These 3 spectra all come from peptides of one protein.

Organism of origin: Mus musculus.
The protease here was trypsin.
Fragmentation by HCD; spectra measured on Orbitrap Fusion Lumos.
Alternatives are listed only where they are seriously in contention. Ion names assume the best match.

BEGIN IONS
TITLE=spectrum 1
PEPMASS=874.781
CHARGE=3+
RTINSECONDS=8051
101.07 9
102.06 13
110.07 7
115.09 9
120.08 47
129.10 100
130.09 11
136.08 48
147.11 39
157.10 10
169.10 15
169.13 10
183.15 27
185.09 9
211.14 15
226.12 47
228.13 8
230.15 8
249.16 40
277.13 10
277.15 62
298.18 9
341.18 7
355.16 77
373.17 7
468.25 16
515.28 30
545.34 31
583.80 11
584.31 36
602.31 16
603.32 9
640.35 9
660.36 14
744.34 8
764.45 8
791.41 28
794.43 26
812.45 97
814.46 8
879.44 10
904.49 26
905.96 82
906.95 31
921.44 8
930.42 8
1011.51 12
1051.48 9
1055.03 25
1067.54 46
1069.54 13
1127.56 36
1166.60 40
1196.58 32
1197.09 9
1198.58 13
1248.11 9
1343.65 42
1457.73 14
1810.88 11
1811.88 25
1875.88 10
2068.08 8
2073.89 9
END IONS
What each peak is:
y1	147.11
y4	545.34
y5	660.36
y6	791.41
y7	904.49
y8	1067.54
y9	1196.58
y10	1343.65
y14	1810.88
y14++	905.96
y20++	1197.09
b2	230.15
b5	515.28
b6	602.31
b8	812.45
b11	1166.60
b11++	583.80
b12++	640.35
y1-H2O	129.10
y1-NH3	130.09
b3-H2O	341.18
b6-H2O	584.31
b8-H2O	794.43
internal GV	157.10
internal PI-CO	183.15
internal SP	185.09
internal PI	211.14
internal PQ	226.12
internal YL-CO	249.16
internal YL	277.15
internal SPI	298.18
internal PQE	355.16
internal EGVS	373.17
imm(Q)	101.07
imm(E)	102.06
imm(F)	120.08
imm(Y)	136.08
Best candidate: KTEGVSPIPQEIFEYLMDRLEK
Conf.: probable

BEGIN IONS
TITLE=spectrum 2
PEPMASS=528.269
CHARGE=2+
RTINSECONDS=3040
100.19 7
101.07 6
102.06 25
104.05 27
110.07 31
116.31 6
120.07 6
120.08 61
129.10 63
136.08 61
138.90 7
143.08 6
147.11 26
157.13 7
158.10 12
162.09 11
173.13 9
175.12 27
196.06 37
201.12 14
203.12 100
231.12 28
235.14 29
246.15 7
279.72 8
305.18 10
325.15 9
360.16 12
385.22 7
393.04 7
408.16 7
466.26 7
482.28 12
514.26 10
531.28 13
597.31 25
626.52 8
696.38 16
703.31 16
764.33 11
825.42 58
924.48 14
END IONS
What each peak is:
y1	175.12
y4	482.28
y5	597.31
y6	696.38
y7	825.42
y8	924.48
b2	231.12
b3	360.16
a2	203.12
imm(E)	102.06
imm(M)	104.05
imm(H)	110.07
Best candidate: MVEVDLHGR
Conf.: confident

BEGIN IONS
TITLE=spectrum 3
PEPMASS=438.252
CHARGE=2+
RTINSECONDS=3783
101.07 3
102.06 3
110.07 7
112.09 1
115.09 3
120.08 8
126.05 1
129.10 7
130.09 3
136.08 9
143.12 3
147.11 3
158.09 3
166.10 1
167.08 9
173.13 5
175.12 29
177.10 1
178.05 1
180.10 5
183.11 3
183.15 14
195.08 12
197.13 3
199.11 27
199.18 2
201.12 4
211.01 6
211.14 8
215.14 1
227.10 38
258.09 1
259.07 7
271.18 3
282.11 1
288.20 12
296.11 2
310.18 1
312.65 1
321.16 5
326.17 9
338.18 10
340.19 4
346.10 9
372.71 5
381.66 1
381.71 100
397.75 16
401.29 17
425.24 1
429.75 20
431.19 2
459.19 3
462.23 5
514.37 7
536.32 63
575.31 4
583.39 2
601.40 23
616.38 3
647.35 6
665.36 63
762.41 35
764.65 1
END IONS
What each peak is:
y1	175.12
y2	338.18
y4	536.32
y5	665.36
y6	762.41
y6++	381.71
b2	211.14
b3	340.19
y1-NH3	158.09
y2-NH3	321.16
y5-H2O	647.35
y6-H2O++	372.71
a2	183.15
internal PE-CO	199.11
internal PE	227.10
internal PEV	326.17
internal PEVV	425.24
imm(E)	102.06
imm(R-NH3)	112.09
imm(Y)	136.08
Best candidate: LPEVVYR
Conf.: confident

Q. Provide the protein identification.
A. Peregrin (Brpf1, B2RRD7).

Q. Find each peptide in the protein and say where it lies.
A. MVEVDLHGR (98-106), LPEVVYR (175-181), KTEGVSPIPQEIFEYLMDRLEK (232-253).

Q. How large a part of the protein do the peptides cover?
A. 38 of 1212 residues (3%).